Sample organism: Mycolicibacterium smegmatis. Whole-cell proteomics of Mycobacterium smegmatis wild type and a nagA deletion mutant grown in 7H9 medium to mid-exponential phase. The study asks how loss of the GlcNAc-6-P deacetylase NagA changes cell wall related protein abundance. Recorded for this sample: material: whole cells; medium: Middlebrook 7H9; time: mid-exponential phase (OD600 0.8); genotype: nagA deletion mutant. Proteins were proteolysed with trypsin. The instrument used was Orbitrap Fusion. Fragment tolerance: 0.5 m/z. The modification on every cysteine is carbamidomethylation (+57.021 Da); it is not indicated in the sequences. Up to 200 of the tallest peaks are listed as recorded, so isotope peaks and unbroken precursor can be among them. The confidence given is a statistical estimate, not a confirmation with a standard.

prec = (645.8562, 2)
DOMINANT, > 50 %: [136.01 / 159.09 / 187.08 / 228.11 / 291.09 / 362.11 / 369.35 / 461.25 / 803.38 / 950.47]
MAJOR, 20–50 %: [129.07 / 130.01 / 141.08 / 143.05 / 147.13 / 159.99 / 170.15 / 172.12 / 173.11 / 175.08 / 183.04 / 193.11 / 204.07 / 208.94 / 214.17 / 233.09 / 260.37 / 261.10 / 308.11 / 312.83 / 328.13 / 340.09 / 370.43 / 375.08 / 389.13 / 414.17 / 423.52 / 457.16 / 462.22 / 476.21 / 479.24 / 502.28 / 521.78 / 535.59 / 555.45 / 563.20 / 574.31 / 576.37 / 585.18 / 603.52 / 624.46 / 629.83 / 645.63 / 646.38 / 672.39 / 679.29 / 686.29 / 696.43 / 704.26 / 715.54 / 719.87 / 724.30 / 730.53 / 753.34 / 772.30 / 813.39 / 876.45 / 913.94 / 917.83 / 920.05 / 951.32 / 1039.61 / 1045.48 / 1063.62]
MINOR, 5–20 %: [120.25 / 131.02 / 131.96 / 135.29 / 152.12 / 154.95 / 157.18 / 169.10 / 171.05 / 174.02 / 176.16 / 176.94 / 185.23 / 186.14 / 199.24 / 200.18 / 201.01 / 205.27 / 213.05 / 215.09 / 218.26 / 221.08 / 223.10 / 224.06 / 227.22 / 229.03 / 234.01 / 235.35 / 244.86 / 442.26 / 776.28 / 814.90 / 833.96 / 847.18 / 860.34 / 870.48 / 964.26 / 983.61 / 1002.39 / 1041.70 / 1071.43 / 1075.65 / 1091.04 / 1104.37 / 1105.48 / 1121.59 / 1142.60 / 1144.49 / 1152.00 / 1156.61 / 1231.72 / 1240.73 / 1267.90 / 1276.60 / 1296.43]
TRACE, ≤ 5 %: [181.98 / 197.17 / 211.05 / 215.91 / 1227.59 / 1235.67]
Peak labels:
147.13 y1
204.07 y2
291.09 y3
362.11 y4
461.25 y5
574.31 y6
803.38 y8
950.47 y9
1063.62 y10
129.07 b2
228.11 b3
1144.49 b12
211.05 b3-NH3
813.39 b8-NH3
951.32 y9 M+1
Match: AGVLFNDLVASGK (prob. 0.99)
Monoisotopic mass: 1289.6980 Da; Error: -0.1 ppm; Cleavages seen: 10 of 12; Source protein: Urocanate hydratase (hutU, A0QRN3); Position in protein: 415-427; Organism: Mycolicibacterium smegmatis; Residues the ladder does not order: A1-G2, N6-D7